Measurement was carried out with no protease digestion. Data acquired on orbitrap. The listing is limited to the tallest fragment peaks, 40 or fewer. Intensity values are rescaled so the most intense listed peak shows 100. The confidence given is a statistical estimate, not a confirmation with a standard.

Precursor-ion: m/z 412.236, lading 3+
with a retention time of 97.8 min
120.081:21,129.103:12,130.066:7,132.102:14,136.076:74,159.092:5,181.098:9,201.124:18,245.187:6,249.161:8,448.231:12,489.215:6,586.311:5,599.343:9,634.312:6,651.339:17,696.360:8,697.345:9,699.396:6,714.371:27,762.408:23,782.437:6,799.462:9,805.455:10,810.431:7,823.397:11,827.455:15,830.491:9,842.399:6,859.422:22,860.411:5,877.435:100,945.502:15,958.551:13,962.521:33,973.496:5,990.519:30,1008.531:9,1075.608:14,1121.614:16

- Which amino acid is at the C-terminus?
  Leucine or isoleucine, L/I.

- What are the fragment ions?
  132.102 → y1
136.076 → Y immonium
159.092 → W immonium
245.187 → y2
249.161 → a2
448.231 → internal YQR
586.311 → internal RWKD
599.343 → internal QRWK
634.312 → internal YQRW
830.491 → y6
958.551 → y7
962.521 → a7
973.496 → b7-NH3
990.519 → b7
1121.614 → y8

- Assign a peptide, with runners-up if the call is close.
  * IYQRWKDLL	firm, 99%

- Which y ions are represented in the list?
  y1, y2, y6, y7 and y8.

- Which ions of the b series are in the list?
  b7.